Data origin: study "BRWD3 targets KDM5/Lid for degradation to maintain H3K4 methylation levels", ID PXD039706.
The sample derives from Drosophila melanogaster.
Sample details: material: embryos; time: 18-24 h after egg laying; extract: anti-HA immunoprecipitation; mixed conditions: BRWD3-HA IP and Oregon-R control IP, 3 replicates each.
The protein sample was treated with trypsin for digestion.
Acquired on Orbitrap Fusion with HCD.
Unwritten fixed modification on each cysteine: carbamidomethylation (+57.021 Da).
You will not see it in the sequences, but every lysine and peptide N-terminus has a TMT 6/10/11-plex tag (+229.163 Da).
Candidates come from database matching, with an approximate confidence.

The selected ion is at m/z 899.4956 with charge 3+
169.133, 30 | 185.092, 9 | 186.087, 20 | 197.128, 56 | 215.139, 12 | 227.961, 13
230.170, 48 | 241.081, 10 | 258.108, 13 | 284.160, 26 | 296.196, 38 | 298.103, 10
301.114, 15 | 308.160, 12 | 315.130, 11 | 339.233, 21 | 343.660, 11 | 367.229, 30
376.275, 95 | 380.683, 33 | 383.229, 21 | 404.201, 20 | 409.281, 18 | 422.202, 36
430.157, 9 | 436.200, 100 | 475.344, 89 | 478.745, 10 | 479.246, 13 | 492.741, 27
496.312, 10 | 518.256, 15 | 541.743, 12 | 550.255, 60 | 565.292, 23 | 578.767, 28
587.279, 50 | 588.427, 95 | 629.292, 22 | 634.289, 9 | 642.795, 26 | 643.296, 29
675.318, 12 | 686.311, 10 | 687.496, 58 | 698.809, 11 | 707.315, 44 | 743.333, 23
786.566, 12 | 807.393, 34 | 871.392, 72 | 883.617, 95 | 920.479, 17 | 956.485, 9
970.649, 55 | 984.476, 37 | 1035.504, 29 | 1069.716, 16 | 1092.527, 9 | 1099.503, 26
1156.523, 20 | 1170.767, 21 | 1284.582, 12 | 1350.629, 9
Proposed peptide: HM(+15.99)DGGQIDGQEITVSPVVLVK
Match confidence: 0.99
Precursor error: +1.1 ppm
Cleavages seen: 19 of 20
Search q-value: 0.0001
Precursor neutral mass: 2695.465 Da
Order taken from the database: M2-D3
Peak assignments:
b_6^2+ 436.20
y_3 588.43
y_1 376.28
y_6 883.62
y_2 475.34
b_6 871.39
b_8^2+ 550.26
y_4 687.50
internal-PV 197.13
y_7 970.65
cleaved tag 230.17
b_11^2+ 707.32
internal-PVV 296.20
b_7 984.48
b_6-CH4SO 807.39
internal-PV-CO 169.13
b_1 367.23
b_10^2+ isotope 643.30
b_8-CH4SO 1035.50
b_9^2+ 578.77
b_7^2+ 492.74
b_8 1099.50
b_10^2+ 642.80
internal-VSP 284.16
b_5 743.33
b_3-CH4SO 565.29
b_3 629.29
a_1 339.23
y_9 1170.77
internal-VSPV 383.23
internal-GQ 186.09
b_9 1156.52
internal-PVVL 409.28
b_7-CH4SO 920.48
y_8 1069.72
internal-DGQ 301.11
internal-QE 258.11
y_5 786.57
b_10 1284.58
internal-IT 215.14
b_8-NH3^2+ 541.74
b_11-NH3^2+ 698.81
internal-GQE 315.13
b_4^2+ 343.66
b_4 686.31
internal-SP 185.09
internal-DGQE 430.16
b_9-CH4SO 1092.53
a_7 956.49